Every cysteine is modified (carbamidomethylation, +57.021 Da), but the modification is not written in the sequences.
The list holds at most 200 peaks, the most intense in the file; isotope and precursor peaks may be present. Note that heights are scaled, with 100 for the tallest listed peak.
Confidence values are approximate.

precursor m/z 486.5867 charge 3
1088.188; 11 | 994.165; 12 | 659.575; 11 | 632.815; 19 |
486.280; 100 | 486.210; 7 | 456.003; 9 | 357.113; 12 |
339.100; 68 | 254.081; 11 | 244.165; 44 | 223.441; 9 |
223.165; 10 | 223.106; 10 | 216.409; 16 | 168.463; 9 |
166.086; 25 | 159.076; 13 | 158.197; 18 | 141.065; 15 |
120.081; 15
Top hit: SAASKTMNIYFPK
Estimated confidence: low, 60%
Marked peaks:
244.165 → y2
141.065 → b2-H2O
120.081 → immonium F
159.076 → b2

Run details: This sample is of Homo sapiens origin. The digest was prepared with trypsin. Source instrument: Q Exactive. Multiply charged fragments may be listed at their singly charged m/z, since the data were charge-deconvoluted.